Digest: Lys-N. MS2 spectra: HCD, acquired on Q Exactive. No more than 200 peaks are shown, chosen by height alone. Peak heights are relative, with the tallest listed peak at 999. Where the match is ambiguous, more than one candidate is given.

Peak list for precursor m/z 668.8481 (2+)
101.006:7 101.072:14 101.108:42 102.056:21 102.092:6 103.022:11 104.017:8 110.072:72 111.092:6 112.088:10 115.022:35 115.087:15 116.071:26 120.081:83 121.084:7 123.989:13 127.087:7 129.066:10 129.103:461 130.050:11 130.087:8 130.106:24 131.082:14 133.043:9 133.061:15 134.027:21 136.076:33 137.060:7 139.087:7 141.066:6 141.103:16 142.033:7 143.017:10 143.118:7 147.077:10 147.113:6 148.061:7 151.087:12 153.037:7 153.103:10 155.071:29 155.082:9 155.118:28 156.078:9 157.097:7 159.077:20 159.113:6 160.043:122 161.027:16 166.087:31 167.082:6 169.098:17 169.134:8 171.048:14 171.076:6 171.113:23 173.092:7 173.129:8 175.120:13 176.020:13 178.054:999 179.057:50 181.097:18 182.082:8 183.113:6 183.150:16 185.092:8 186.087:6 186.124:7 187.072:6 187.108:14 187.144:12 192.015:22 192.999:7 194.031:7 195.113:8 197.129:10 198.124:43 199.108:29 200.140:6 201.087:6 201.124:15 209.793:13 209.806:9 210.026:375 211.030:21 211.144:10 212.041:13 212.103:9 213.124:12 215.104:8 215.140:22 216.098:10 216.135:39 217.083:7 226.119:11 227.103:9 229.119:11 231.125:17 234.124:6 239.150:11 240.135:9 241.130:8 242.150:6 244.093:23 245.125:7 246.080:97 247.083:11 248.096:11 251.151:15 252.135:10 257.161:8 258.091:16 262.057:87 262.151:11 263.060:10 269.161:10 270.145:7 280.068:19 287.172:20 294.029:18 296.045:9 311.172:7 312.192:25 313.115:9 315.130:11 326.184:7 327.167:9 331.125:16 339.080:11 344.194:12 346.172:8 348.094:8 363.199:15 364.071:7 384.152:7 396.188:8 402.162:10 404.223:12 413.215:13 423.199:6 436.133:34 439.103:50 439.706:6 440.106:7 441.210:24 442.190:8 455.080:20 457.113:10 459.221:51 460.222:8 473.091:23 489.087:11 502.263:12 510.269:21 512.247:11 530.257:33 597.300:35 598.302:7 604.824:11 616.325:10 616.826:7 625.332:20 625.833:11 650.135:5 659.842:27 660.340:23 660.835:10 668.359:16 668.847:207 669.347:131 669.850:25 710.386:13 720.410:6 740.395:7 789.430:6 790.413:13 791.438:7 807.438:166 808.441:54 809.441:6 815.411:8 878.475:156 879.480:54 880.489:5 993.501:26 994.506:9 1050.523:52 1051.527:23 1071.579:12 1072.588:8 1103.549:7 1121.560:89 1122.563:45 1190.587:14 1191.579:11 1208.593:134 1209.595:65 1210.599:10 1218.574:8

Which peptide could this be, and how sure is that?
KSAGDAPLSFTRS
Match confidence: 99%

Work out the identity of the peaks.
101.108,a1
112.088,immonium R-NH3
120.081,immonium F
121.084,immonium F iso1
198.124,b2-H2O
199.108,b2-NH3
216.098,int. SAG
216.135,b2
244.093,int. AGD
245.125,y2-NH3
262.151,y2
269.161,b3-H2O
270.145,b3-NH3
287.172,b3
315.130,int. AGDA
326.184,b4-H2O
327.167,b4-NH3
331.125,int. SAGD
344.194,b4
346.172,y3-NH3
363.199,y3
404.223,y7++
441.210,b5-H2O
442.190,b5-NH3
459.221,b5
460.222,b5 iso1
502.263,a6
510.269,y4
512.247,b6-H2O
530.257,b6
597.300,y5
598.302,y5 iso1
616.325,b12++
616.826,b12++ iso1
659.842,p-H2O++
660.340,p-H2O++ iso1
660.835,p-H2O++ iso2
668.847,p++
669.347,p++ iso1
669.850,p++ iso2
710.386,y6
740.395,b8
789.430,y7-H2O
790.413,y7-NH3
807.438,y7
808.441,y7 iso1
809.441,y7 iso2
878.475,y8
879.480,y8 iso1
880.489,y8 iso2
993.501,y9
994.506,y9 iso1
1050.523,y10
1051.527,y10 iso1
1103.549,y11-H2O
1121.560,y11
1122.563,y11 iso1
1190.587,y12-H2O
1208.593,y12
1209.595,y12 iso1
1210.599,y12 iso2

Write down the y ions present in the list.
y2, y3, y4, y5, y6, y7, y8, y9, y10, y11 and y12.

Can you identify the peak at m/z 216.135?
The annotation at m/z 216.135 is b2, which stands for the first 2 residues (KS), charge 1+.

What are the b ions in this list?
b2, b3, b4, b5, b6, b8 and b12.